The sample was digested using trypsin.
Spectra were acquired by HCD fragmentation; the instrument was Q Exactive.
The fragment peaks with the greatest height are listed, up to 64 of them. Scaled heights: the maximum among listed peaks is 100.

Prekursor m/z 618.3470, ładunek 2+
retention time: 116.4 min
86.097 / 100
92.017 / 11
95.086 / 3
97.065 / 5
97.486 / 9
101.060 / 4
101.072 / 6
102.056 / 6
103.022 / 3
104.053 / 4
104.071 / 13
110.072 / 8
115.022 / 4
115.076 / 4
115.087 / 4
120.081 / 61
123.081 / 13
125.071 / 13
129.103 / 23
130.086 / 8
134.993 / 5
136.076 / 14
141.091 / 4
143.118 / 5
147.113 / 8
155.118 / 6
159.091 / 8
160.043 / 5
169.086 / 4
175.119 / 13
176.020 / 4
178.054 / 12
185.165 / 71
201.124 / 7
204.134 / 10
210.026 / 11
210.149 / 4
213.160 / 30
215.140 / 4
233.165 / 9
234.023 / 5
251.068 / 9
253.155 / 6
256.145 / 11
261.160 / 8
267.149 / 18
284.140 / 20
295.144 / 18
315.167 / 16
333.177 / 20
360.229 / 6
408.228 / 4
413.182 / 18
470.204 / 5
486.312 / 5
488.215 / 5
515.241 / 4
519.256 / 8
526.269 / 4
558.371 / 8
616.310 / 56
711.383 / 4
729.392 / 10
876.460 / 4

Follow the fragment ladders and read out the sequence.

Precursor neutral mass is 1234.679 Da (m/z 618.3470, charge state 2+).

The y-ion series, read from the C-terminus, with a start of 19.018 (water plus a proton):
y1 147.113: +128.095 = K
y2 204.134: +57.021 = G
y3 333.177: +129.043 = E
y4 519.256: +186.079 = W
y5 616.310: +97.054 = P
y6 729.392: +113.082 = L/I
y7 876.460: +147.068 = F
Delta (MH+ - last y): 359.23 = an unread stretch

Reading from the N-terminal end, the b series starts at a proton (1.007):
b2 213.160: +212.153 = a gap that could be L/I + V
b3 360.229: +147.069 = F

What the steps support is [gap 212.153]FFLPWEGK; they leave the rest open. Leu and Ile weigh the same, so both are written L.

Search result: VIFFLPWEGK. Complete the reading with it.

VI accounts for the 212.153 gap (calc. 212.152).
Total: 1234.675 Da calculated, 1234.679 Da from the precursor.

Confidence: 0.99
Peak identities:
86.097,L/I immonium
102.056,E immonium
120.081,F immonium
129.103,y1-H2O
130.086,y1-NH3
147.113,y1
159.091,W immonium
185.165,a2
204.134,y2
213.160,b2
233.165,internal IF-CO
256.145,internal PW-CO
261.160,internal IF
267.149,internal FF-CO
284.140,internal PW
295.144,internal FF
315.167,y3-H2O
333.177,y3
360.229,b3
408.228,internal IFF
413.182,internal PWE
470.204,internal PWEG
519.256,y4
526.269,internal LPWE
616.310,y5
711.383,y6-H2O
729.392,y6
876.460,y7